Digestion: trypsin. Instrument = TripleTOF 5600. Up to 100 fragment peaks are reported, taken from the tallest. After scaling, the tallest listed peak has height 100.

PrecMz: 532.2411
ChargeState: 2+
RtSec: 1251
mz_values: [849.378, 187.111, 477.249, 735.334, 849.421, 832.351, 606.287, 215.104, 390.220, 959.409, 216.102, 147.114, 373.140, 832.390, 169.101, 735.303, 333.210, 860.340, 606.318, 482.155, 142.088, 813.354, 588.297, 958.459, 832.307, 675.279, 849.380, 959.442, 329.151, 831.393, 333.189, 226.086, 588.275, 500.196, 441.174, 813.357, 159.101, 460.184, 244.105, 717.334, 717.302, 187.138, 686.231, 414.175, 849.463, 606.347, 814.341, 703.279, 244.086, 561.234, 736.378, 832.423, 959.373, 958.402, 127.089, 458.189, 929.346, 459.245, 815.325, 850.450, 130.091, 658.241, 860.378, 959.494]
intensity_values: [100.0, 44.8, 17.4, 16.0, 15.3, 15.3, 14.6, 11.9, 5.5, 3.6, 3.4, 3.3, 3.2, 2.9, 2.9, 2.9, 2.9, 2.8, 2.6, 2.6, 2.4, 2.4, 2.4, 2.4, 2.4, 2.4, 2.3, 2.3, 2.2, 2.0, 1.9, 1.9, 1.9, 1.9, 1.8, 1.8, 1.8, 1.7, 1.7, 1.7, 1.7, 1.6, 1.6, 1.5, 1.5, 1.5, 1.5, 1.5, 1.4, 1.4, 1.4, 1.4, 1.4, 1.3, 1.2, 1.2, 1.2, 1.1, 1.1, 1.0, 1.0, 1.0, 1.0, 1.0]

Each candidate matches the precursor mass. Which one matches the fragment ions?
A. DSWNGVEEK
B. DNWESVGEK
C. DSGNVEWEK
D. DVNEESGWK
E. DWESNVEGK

The peptide is DVNEESGWK (D). Matches (b and y ions) = 1 for A, 2 for B, 1 for C, 10 for D and 3 for E.

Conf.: very high, 99%
Peak identities: y1 (147.114), y2 (333.189), y3 (390.220), y4 (477.249), y5 (606.287), y6 (735.334), y7 (849.378), b2 (215.104), b3 (329.151), b4 (458.189), y4-H2O (459.245), y5-H2O (588.275), y6-H2O (717.334), y7-NH3 (832.351), a2 (187.111), internal-GW (244.105), internal-NEE (373.140), internal-ESGW (460.184)